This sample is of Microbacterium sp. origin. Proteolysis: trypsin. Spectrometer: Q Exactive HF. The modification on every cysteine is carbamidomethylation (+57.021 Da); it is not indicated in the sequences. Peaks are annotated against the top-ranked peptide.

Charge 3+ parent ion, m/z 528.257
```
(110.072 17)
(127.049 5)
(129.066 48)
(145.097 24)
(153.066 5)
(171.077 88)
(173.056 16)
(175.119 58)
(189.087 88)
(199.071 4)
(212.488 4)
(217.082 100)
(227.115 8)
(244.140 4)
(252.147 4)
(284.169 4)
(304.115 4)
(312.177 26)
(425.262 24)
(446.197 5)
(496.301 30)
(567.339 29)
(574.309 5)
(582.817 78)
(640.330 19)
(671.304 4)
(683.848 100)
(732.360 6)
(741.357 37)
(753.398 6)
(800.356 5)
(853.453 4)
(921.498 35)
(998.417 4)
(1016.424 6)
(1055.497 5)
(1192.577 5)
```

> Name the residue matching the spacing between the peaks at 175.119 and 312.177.
Taking the difference yields 137.058, in agreement with histidine (H), residue mass 137.059.

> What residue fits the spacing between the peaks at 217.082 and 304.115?
The gap equals 87.033 and corresponds to serine (S), which has a residue mass of 87.032.

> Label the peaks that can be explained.
- 175.119: y1 +R
- 312.177: y2 +H
- 425.262: y3 +I
- 496.301: y4 +A
- 567.339: y5 +A
- 284.169: y5 2+
- 753.398: y7 +GE
- 921.498: y9 +PA
- 582.817: y11 2+ +SR
- 640.330: y12 2+ +D
- 683.848: y13 2+ +S
- 741.357: y14 2+ +D
- 217.082: b2 +TD
- 304.115: b3 +S
- 1016.424: b10
- 574.309: y11-NH3 2+
- 732.360: y14-H2O 2+
- 199.071: b2-H2O
- 998.417: b10-H2O
- 189.087: a2
- 129.066: internal AG
- 244.140: internal SR
- 446.197: internal SDSR
- 110.072: H immonium

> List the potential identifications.
TDSDSRPAGEAAIHR (prob. 0.99)